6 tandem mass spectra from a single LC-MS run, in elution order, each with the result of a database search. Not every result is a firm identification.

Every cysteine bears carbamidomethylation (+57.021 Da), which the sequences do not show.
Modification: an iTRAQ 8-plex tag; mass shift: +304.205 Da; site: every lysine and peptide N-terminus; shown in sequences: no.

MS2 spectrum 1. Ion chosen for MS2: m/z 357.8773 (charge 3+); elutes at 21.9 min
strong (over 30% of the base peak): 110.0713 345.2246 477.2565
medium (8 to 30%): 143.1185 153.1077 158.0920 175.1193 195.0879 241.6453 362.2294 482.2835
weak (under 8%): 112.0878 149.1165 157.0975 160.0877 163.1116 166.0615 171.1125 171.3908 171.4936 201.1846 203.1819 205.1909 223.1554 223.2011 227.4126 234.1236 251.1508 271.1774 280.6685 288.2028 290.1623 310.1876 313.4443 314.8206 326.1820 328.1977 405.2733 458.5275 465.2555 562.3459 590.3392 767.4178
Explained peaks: 175.12 [y1+ +R], 288.20 [y2+ +I], 345.22 [y3+ +G], 482.28 [y4+ +H], 241.65 [y4++], 362.23 [b1+ +G], 477.26 [b2+ +D], 590.34 [b3+ +L], 158.09 [y1-NH3+], 271.18 [y2-NH3+], 328.20 [y3-NH3+], 465.26 [y4-NH3+], 562.35 [a3+], 143.12 [internal GI-CO], 171.11 [internal GI], 195.09 [internal HG], 223.16 [internal LH-CO], 251.15 [internal LH], 110.07 [imm H], 112.09 [imm R-NH3]
Top hit: GDLHGIR
P(correct): 0.95
Formula: C39[13C]7H78N15[15N]O13
Order not shown by the fragments: none

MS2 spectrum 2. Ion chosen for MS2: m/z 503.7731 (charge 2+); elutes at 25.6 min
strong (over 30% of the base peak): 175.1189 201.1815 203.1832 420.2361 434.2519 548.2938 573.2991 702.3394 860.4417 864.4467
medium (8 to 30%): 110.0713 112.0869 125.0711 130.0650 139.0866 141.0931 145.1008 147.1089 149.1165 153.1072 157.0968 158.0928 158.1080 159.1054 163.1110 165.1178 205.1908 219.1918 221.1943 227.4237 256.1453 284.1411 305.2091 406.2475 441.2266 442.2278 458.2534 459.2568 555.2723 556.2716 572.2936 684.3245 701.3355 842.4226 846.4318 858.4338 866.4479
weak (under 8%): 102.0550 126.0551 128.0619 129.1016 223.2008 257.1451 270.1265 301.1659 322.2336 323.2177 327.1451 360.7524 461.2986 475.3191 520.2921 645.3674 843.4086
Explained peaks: nothing assigned
Top hit: unassigned

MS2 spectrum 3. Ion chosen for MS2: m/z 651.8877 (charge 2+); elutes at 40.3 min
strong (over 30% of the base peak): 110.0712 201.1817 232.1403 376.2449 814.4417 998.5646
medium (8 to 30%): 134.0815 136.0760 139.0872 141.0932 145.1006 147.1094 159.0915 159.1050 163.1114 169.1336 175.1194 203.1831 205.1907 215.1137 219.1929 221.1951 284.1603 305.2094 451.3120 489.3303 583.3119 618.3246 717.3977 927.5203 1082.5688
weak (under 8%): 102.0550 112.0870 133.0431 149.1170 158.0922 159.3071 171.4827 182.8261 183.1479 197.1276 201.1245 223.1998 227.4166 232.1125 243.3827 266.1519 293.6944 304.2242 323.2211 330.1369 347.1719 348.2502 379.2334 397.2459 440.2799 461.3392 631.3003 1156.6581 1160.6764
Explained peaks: 175.12 [y1+ +R], 232.14 [y2+ +G], 347.17 [y3+ +D], 266.15 [y5++ +LA], 618.32 [y6+ +S], 717.40 [y7+ +V], 814.44 [y8+ +P], 927.52 [y9+ +L], 376.24 [b1+ +A], 489.33 [b2+ +L], 158.09 [y1-NH3+], 215.11 [y2-NH3+], 330.14 [y3-NH3+], 348.25 [a1+], 461.34 [a2+], 169.13 [internal PV-CO], 197.13 [internal PV], 201.12 [internal SL], 284.16 [internal PVS], 397.25 [internal LPVS], 583.31 [internal PVSLAD], 112.09 [imm R-NH3]
Top hit: ALPVSLADGR
P(correct): 0.95
Formula: C50[13C]7H99N16[15N]O17
Order not shown by the fragments: L6-A7

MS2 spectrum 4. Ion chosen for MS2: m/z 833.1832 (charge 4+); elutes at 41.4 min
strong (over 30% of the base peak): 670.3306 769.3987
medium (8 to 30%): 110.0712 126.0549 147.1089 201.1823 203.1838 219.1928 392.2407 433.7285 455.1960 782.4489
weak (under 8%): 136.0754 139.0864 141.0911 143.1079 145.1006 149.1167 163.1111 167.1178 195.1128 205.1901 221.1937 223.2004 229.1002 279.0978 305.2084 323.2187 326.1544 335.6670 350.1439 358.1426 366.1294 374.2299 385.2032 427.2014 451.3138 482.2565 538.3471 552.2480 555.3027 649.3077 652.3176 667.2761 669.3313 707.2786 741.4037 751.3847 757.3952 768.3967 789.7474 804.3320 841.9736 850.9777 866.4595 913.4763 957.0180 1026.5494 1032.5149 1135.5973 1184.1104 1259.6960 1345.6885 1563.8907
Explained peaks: nothing assigned
Top hit: unassigned

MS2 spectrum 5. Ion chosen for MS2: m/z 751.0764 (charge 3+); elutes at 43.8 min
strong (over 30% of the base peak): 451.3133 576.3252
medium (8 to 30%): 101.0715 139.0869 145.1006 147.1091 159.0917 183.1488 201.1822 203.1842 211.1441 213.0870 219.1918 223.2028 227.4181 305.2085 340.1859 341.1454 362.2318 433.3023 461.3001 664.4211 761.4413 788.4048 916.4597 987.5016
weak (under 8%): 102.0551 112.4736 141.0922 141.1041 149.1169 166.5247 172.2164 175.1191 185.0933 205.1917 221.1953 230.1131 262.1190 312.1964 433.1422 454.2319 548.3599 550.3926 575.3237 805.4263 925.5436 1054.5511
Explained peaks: 451.31 [y1+ +K], 550.39 [y2+ +V], 664.42 [y3+ +N], 925.54 [y5+ +NF], 362.23 [b1+ +G], 461.30 [b2+ +V], 576.33 [b3+ +D], 788.40 [b5+ +PD], 916.46 [b6+ +Q], 987.50 [b7+ +A], 575.32 [y7-H2O++], 433.30 [a2+], 183.15 [internal PL-CO], 211.14 [internal PL], 213.09 [internal DP], 262.12 [internal NF], 340.19 [internal PLE], 341.15 [internal PDQ], 101.07 [imm Q], 102.06 [imm E], 305.21 [tag ion]
Top hit: GVDPDQAPLENFNVK
P(correct): 0.99
Formula: C86[13C]14H159N25[15N]2O31
Order not shown by the fragments: P4-D5, P8-E10, N11-F12

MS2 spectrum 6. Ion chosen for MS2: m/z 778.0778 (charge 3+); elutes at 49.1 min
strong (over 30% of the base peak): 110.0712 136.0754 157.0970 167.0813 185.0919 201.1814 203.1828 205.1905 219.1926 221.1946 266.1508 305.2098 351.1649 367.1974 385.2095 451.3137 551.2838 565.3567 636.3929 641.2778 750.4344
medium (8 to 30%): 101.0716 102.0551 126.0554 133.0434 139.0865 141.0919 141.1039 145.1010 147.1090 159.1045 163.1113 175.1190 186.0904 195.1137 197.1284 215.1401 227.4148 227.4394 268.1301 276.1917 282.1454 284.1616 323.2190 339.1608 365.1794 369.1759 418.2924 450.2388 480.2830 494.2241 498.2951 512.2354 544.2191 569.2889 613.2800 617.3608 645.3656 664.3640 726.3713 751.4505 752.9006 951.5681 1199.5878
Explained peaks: nothing assigned
Top hit: not identified

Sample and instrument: Origin (species): Capra hircus. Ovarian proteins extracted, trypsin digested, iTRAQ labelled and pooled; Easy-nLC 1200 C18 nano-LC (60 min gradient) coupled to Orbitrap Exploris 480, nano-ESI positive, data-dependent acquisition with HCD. Experimental condition: strain: Anhui white goat; material: ovary; itraq mix: prepubertal and pubertal ovaries. Digestion of the proteins employed trypsin.